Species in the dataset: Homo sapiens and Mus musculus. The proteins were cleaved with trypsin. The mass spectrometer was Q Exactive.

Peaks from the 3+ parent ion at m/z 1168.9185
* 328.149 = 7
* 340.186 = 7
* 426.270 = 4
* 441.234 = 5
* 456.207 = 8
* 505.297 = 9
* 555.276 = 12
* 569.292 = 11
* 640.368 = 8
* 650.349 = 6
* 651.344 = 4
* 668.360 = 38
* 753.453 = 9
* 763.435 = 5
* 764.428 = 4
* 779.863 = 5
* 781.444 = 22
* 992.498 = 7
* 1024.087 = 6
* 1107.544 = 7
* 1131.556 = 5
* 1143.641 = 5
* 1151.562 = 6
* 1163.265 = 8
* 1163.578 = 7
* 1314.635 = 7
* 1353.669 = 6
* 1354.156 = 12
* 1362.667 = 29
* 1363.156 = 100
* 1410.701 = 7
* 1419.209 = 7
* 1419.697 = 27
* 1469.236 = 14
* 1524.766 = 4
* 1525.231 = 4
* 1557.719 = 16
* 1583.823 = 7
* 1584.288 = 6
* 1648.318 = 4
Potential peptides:
- LPETQVLPGEIDETPLSKPGHDLASMEDKTEK, probable
PTMs: none | Theoretical neutral mass: 3503.7341 Da | Precursor error: -0.1 ppm | Explained intensity: 37% | Source protein: Protein AHNAK2 (AHNAK2, Q8IVF2) | Protein's organism: Homo sapiens | Precursor neutral mass: 3503.734 Da
Fragment annotation:
* 328.149 = 7 int(PET)
* 340.186 = 7 b_3
* 426.270 = 4 int(PLSK)
* 441.234 = 5 b_4
* 456.207 = 8 int(PETQ)
* 505.297 = 9 y_4
* 555.276 = 12 int(PETQV)
* 569.292 = 11 b_5
* 640.368 = 8 a_6
* 650.349 = 6 b_6-H2O
* 651.344 = 4 ?
* 668.360 = 38 b_6
* 753.453 = 9 a_7
* 763.435 = 5 b_7-H2O
* 764.428 = 4 ?
* 779.863 = 5 ?
* 781.444 = 22 b_7
* 992.498 = 7 ?
* 1024.087 = 6 ?
* 1107.544 = 7 ?
* 1131.556 = 5 ?
* 1143.641 = 5 ?
* 1151.562 = 6 y_10
* 1163.265 = 8 ?
* 1163.578 = 7 ?
* 1314.635 = 7 ?
* 1353.669 = 6 ?
* 1354.156 = 12 ?
* 1362.667 = 29 ?
* 1363.156 = 100 ?
* 1410.701 = 7 ?
* 1419.209 = 7 ?
* 1419.697 = 27 ?
* 1469.236 = 14 ?
* 1524.766 = 4 ?
* 1525.231 = 4 ?
* 1557.719 = 16 y_14
* 1583.823 = 7 ?
* 1584.288 = 6 ?
* 1648.318 = 4 ?